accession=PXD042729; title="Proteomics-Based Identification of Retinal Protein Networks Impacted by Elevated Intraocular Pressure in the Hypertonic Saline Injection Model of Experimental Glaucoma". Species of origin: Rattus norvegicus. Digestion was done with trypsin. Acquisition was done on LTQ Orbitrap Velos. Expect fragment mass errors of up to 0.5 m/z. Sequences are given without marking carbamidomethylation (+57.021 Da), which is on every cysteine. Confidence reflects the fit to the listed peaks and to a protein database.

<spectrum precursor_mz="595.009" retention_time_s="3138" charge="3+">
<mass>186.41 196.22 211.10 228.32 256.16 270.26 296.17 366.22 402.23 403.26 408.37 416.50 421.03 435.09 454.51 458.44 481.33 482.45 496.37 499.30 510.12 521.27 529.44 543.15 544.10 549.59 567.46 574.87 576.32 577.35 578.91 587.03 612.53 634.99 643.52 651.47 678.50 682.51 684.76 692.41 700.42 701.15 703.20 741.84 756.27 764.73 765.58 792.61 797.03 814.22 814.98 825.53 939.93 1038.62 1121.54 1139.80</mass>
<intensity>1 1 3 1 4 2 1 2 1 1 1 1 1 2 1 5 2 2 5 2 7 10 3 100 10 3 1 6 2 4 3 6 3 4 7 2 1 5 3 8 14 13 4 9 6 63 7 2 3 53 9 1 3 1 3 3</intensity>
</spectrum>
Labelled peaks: y8^2 at 458.44; y12^2 at 700.42; y13^2 +Q at 764.73; y13^3 at 510.12; y14^2 +V at 814.22; y14^3 at 543.15; b6 at 612.53; b11 at 1139.80; y10-H2O^2 at 577.35; b5-H2O at 481.33; b11-H2O at 1121.54
First choice: GVVQDLQQAISKLEVR (firm)
PTMs: none
Chemical formula: C77H135N23O25
Observed mass: 1782.005 Da
Residues whose order the peaks leave open: G1-V2, D5-L6, A9-S11, K12-R16